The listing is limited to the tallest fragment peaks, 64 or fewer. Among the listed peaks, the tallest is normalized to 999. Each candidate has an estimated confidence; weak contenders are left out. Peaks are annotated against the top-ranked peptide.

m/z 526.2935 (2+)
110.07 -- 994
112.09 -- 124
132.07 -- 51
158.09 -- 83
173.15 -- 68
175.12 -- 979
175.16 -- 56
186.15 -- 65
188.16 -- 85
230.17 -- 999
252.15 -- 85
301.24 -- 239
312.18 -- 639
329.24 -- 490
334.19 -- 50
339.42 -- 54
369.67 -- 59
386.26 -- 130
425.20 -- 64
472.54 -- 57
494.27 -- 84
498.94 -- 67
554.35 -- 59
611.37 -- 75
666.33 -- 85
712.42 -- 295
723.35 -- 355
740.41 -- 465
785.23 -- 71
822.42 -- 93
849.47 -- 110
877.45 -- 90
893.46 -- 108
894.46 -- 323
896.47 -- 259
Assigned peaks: immonium H (110.07), immonium R-NH3 (112.09), y1-NH3 (158.09), y1 (175.12), whole tag (230.17), a1 (301.24), y2 (312.18), b1 (329.24), b2 (386.26), b4 (554.35), b5 (611.37), y6 (666.33), a6 (712.42), y7 (723.35), b6 (740.41)
Sequences that fit:
1. [TMT6plex]-VGPAGEHR: 0.98
Mods: a TMT 6/10/11-plex tag on the N-terminus
Calculated monoisotopic mass: 1050.5773 Da
Precursor mass error: -4.6 ppm
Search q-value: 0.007
Taxon: Homo sapiens
Neutral mass: 1050.572 Da

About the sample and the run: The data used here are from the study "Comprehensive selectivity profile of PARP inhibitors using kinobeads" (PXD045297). Species of origin: Homo sapiens. Conditions of this sample: material: lysate mix of HEK293, K-562, HepG2 cells and placenta; method: kinobeads pull-down, TMT labelled. Proteins were cut into peptides with trypsin.